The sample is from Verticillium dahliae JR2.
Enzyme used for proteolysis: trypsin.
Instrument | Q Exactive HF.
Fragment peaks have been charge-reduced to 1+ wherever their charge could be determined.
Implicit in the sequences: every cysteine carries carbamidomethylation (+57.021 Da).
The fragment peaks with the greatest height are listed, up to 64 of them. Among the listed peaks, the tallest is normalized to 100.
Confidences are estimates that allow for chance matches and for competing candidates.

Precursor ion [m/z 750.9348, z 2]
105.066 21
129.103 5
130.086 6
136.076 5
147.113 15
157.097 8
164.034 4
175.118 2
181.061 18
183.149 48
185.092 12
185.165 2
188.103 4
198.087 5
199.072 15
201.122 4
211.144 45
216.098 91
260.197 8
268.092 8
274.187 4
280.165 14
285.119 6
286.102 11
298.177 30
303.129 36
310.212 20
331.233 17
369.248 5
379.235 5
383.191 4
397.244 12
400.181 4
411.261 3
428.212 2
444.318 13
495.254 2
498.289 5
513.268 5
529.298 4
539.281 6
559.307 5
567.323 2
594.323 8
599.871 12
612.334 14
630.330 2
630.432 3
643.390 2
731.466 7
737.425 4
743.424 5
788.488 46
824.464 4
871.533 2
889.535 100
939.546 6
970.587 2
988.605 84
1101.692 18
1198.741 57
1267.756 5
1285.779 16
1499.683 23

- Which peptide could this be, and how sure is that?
  SQSPIVTGTSVIAIK
How sure: almost certain

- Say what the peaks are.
    129.103 y1-18
  130.086 y1-17
  147.113 y1
  157.097 internal-SP-28
  183.149 internal-PI-28
  185.092 internal-SP
  188.103 a2
  198.087 b2-18
  199.072 b2-17
  201.122 internal-VT
  211.144 internal-PI
  216.098 b2
  260.197 y2
  280.165 internal-SPI-18
  285.119 b3-18
  286.102 b3-17
  298.177 internal-SPI
  303.129 b3
  310.212 internal-PIV
  331.233 y3
  397.244 internal-SPIV
  400.181 b4
  411.261 internal-PIVT
  444.318 y4
  495.254 b5-18
  513.268 b5
  594.323 b6-18
  599.871 y12^2
  612.334 b6
  643.390 y13^2
  731.466 y7
  788.488 y8
  871.533 y9-18
  889.535 y9
  970.587 y10-18
  988.605 y10
  1101.692 y11
  1198.741 y12
  1267.756 y13-18
  1285.779 y13